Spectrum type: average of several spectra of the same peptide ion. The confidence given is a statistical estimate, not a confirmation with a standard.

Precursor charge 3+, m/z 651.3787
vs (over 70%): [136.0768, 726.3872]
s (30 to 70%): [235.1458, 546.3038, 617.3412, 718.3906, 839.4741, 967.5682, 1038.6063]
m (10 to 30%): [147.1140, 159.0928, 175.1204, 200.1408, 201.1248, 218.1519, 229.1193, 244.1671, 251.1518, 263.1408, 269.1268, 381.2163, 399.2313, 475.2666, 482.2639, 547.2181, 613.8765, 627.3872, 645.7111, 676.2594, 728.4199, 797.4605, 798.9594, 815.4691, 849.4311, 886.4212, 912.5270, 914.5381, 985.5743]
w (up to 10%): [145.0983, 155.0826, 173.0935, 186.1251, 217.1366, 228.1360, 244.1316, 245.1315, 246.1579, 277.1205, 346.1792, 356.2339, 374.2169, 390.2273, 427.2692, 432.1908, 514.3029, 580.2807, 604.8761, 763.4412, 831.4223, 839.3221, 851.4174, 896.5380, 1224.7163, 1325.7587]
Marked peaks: y1 = 147.11, y2 = 218.15, y3 = 381.22, y4 = 482.26, y6 = 726.39, y7 = 839.47, y8 = 967.57, y9 = 1038.61, y11 = 1224.72, y12 = 1325.76, y14^2 = 763.44, y15^2 = 798.96, y18^2 = 912.53, b2 = 186.13, b4 = 356.23, b5 = 427.27, b6 = 514.30, b7 = 627.39, b9 = 815.47, b10 = 914.54, b11 = 985.57, b13^2 = 613.88, y2-18 = 200.14, y2-17 = 201.12, b9-18 = 797.46, b9-18^2 = 399.23, b13-18^2 = 604.88, precursor-17^3 = 645.71, int PF-28 = 217.14, int GAV = 228.14, int PF = 245.13, int PFT = 346.18, int PFTYA = 580.28, imm(Y) = 136.08
Interpretation: KGAVASLTSVAKLPFTYAK (confidence 99%)
Calculated mass: 1951.1142 Da; Protein: PFL-like enzyme TdcE (tdcE, P42632); Residues: 647-665; Organism: Escherichia coli; Order not fixed by the main ion series: A3-V4, P14-F15

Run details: The specimen is from Escherichia coli. Peptides were fragmented with HCD.